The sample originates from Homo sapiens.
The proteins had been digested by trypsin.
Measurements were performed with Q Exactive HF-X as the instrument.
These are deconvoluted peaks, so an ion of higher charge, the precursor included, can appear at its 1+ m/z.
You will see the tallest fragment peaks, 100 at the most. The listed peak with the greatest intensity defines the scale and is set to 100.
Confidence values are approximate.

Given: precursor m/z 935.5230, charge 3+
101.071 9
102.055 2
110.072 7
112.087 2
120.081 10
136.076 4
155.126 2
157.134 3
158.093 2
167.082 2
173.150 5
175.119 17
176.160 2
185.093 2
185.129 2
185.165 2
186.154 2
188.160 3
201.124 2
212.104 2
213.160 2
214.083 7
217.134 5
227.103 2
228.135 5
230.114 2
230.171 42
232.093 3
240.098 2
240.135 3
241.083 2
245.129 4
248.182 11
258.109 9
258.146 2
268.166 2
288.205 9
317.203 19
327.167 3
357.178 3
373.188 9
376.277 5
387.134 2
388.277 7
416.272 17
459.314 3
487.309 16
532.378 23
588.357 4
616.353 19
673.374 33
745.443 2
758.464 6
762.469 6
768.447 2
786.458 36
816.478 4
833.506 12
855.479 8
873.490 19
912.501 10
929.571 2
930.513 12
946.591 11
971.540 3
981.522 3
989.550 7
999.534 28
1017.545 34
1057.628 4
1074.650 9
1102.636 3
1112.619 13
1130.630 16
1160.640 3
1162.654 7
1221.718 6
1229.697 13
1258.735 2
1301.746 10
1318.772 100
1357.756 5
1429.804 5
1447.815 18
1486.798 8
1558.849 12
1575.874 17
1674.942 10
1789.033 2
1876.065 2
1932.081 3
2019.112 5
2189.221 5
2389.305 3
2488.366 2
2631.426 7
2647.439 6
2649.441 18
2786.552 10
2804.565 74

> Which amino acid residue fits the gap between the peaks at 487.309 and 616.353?
Measured gap 129.044 versus residue mass 129.043: a match to glutamate (E).

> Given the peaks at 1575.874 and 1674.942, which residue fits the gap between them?
Difference 99.068, in line with valine (V) (residue mass 99.068).

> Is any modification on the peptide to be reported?
Yes, this peptide has a TMT 6/10/11-plex tag on the N-terminus and a TMT 6/10/11-plex tag on K21.

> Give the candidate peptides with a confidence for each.
[+229.1629]-SVAEGLSGSLVQEPFQLATEK[+229.1629]R, 0.99

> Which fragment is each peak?
mz,ion
1318.77,y(9)
2804.57,precursor
230.17,tag ion
786.46,b(6)
1017.55,b(9)
673.37,b(5)
999.53,b(9)-H2O
532.38,y(2)
616.35,b(4)
873.49,b(7)
317.20,b(1)
1447.82,y(10)
175.12,y(1)
416.27,b(2)
1575.87,y(11)
1130.63,b(10)
487.31,b(3)
1112.62,b(10)-H2O
1229.70,b(11)
1558.85,y(11)-NH3
930.51,b(8)
833.51,y(5)
946.59,y(6)
1674.94,y(12)
912.50,b(8)-H2O
1301.75,y(9)-NH3
120.08,F immonium
373.19,int PFQ
258.11,int QE
101.07,Q immonium
1074.65,y(7)
855.48,b(7)-H2O
1486.80,b(13)
388.28,a(2)
214.08,int SGS-H2O
989.55,a(9)
1221.72,y(8)
758.46,a(6)
762.47,y(4)
228.14,int VQ
2019.11,y(16)
1429.80,y(10)-H2O
217.13,int PF-CO
1357.76,b(12)
2189.22,y(18)
1057.63,y(7)-NH3
816.48,y(5)-NH3
588.36,a(4)
245.13,int PF
2389.31,y(20)
459.31,a(3)
240.14,int GLS-H2O
1932.08,y(15)
232.09,int SGS
1102.64,a(10)
157.13,int LA-CO
357.18,int VQE
258.15,int GLS
745.44,y(4)-NH3
185.13,int LA
102.06,E immonium
201.12,int LS
768.45,b(6)-H2O
2488.37,y(21)
227.10,int EP
230.11,int QE-CO
112.09,R-NH3 immonium
240.10,int QE-H2O
213.16,int LV
158.09,y(1)-NH3
185.17,int LV-CO
929.57,y(6)-NH3